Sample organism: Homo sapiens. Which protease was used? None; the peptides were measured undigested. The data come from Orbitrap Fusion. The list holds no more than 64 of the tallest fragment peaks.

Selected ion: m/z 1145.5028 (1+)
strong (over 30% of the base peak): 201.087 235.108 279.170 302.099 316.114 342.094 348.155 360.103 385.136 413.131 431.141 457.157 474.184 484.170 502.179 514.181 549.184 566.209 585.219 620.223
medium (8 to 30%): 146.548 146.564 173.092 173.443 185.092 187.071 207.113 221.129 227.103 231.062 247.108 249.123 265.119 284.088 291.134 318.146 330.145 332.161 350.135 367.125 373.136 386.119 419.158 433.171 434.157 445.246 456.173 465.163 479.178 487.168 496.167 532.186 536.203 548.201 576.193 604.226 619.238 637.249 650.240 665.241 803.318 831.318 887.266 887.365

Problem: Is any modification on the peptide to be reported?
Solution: No, none to report.

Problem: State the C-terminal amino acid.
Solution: L/I = leucine or isoleucine.

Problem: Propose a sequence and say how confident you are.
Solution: AEDDAYTTFI
Confidence: 0.99

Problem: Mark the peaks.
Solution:
y2: 279.170
b2: 201.087
b3: 316.114
b4: 431.141
b5: 502.179
b6: 665.241
b5-H2O: 484.170
a2: 173.092
a5: 474.184
a6: 637.249
int. DDA: 302.099
int. EDD-H2O: 342.094
int. DAY: 350.135
int. EDD: 360.103
int. DDAY: 465.163

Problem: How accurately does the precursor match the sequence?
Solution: Since the calculated m/z is 1145.4997, the error works out to +2.7 ppm.

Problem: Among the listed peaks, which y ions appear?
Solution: y2.

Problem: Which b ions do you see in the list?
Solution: b2, b3, b4, b5 and b6.

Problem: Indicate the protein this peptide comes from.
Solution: Nucleus accumbens-associated protein 1 (NACC1, Q96RE7), residues 484 to 493.